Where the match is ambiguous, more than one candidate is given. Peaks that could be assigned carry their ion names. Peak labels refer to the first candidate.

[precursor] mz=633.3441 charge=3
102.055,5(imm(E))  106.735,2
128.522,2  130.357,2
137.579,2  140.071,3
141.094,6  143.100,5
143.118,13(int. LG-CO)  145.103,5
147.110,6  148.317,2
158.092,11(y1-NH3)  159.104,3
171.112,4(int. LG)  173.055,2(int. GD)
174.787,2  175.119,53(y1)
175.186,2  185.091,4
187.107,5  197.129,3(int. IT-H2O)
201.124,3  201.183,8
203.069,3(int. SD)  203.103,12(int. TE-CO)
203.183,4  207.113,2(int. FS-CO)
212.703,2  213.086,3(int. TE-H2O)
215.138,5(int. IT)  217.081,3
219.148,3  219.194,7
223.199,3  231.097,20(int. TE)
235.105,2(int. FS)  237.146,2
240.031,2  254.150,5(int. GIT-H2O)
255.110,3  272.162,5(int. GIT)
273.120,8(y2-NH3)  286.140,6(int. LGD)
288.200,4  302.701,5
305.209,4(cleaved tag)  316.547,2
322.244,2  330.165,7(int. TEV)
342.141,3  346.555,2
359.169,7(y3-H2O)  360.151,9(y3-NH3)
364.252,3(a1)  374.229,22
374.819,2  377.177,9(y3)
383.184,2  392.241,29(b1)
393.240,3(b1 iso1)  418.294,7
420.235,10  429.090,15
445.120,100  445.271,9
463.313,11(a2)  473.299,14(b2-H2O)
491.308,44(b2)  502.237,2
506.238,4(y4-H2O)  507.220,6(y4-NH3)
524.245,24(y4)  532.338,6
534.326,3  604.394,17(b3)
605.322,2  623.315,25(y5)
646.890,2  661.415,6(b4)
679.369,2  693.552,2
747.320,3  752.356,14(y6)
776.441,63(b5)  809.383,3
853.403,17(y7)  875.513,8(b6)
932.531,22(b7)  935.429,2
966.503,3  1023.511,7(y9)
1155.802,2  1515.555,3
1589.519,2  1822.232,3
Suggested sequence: (itraq8)-SVLGDVGITEVFSDR
Confidence: almost certain
Modified residues: an iTRAQ 8-plex tag on the N-terminus
Formula: C76[13C]7H136N21[15N]O28
Monoisotopic mass: 1897.0100 Da
Matched intensity: 62%
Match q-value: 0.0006
Source protein: Alpha-1-antiproteinase (SERPINA1, P34955)
Residues: 323-337
Measured neutral mass: 1897.010 Da
Order taken from the database: S13-D14

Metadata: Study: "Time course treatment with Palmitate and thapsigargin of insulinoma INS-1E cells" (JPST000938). The sample derives from Rattus rattus. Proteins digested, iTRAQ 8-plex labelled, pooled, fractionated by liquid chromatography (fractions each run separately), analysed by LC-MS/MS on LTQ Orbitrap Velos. Sample details: material: INS-1E insulinoma cells; strain: INS-1E. enzyme=trypsin. Spectra were recorded on LTQ Orbitrap Velos using HCD fragmentation.